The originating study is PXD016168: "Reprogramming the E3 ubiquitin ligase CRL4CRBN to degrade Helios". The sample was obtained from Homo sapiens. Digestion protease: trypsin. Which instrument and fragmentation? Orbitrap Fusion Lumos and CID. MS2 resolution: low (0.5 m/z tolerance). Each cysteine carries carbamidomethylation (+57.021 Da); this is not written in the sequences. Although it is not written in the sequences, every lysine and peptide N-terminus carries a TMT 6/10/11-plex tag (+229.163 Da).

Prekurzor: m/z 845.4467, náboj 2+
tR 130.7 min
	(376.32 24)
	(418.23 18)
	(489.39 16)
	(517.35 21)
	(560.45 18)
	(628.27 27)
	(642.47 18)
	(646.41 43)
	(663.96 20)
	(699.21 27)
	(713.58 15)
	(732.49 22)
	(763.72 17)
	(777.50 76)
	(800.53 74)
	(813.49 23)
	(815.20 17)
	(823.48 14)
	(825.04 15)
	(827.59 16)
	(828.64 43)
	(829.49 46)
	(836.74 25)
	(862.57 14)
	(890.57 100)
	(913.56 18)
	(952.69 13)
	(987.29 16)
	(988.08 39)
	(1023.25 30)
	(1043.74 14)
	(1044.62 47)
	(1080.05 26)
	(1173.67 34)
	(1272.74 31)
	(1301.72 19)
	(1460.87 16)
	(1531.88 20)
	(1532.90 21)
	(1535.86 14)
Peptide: GMVEMIPNAETLR
Confidence: firm
Error: -0.2 ppm | Intensity explained: 48% | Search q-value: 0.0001 | Neutral mass: 1688.879 Da
Ion assignments:
	(376.32 24) <unassigned>
	(418.23 18) <b2>
	(489.39 16) <a3>
	(517.35 21) <b3>
	(560.45 18) <unassigned>
	(628.27 27) <unassigned>
	(642.47 18) <unassigned>
	(646.41 43) <b4>
	(663.96 20) <unassigned>
	(699.21 27) <unassigned>
	(713.58 15) <unassigned>
	(732.49 22) <unassigned>
	(763.72 17) <unassigned>
	(777.50 76) <b5>
	(800.53 74) <y7>
	(813.49 23) <unassigned>
	(815.20 17) <unassigned>
	(823.48 14) <unassigned>
	(825.04 15) <unassigned>
	(827.59 16) <unassigned>
	(828.64 43) <unassigned>
	(829.49 46) <unassigned>
	(836.74 25) <p-H2O(2+)>
	(862.57 14) <a6>
	(890.57 100) <b6>
	(913.56 18) <y8>
	(952.69 13) <unassigned>
	(987.29 16) <unassigned>
	(988.08 39) <unassigned>
	(1023.25 30) <unassigned>
	(1043.74 14) <unassigned>
	(1044.62 47) <y9>
	(1080.05 26) <unassigned>
	(1173.67 34) <y10>
	(1272.74 31) <y11>
	(1301.72 19) <b10>
	(1460.87 16) <unassigned>
	(1531.88 20) <unassigned>
	(1532.90 21) <unassigned>
	(1535.86 14) <unassigned>